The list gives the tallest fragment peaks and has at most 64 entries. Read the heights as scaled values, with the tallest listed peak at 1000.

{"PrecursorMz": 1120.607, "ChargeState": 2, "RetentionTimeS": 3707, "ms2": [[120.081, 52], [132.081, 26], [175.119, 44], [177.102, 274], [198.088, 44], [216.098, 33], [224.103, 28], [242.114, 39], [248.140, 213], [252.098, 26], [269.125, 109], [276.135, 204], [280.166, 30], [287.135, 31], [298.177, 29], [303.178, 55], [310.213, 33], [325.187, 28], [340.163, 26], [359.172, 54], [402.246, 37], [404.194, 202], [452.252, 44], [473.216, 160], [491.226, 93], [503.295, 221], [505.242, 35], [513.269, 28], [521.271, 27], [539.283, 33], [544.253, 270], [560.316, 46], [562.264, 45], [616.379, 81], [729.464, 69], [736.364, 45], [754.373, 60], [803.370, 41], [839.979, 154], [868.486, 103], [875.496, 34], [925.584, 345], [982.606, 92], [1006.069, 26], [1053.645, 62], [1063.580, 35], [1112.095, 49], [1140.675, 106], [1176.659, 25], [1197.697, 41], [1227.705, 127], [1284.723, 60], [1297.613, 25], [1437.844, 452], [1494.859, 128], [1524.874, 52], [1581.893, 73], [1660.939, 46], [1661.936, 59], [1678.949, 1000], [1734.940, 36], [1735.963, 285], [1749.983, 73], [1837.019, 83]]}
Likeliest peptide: (cam)-FAQSAPGSPLSSQPVLITVQR
Conf.: likely
Measured neutral mass: 2239.199 Da
Fragment annotation: 1678.949 (y16), 1437.844 (y13), 925.584 (y8), 177.102 (a1), 544.253 (b5-H2O), 503.295 (y4), 248.140 (a2), 276.135 (b2), 404.194 (b3), 473.216 (b4-H2O), 839.979 (y16 2+), 1227.705 (y11), 269.125 (internal AQS-H2O), 1140.675 (y10), 491.226 (b4), 1837.019 (y18), 616.379 (y5), 1749.983 (y17), 1581.893 (y15), 729.464 (y6), 1053.645 (y9), 1661.936 (y16-NH3), 303.178 (y2), 120.081 (immonium F), 1524.874 (y14), 1112.095 (parent-NH3 2+), 1660.939 (y16-H2O), 562.264 (b5), 452.252 (internal PGSPL), 198.088 (internal QS-H2O), 175.119 (y1), 803.370 (b8), 242.114 (internal PGS), 402.246 (y3), 875.496 (y17 2+), 216.098 (internal QS), 539.283 (internal PGSPLS), 310.213 (internal PVL), 287.135 (internal AQS), 280.166 (internal SPL-H2O), 298.177 (internal SPL), 513.269 (internal PLSSQ), 224.103 (internal PGS-H2O), 325.187 (internal QPV), 1297.613 (b13-H2O)

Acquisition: Species: Homo sapiens. Recorded for this sample: material: immunoprecipitated FOXK2 protein; extract: FOXK2 immunoprecipitation, S-Trap digest. The proteins had been digested by trypsin. Mass spectrometer: Orbitrap Fusion Lumos. Fragmentation method: HCD.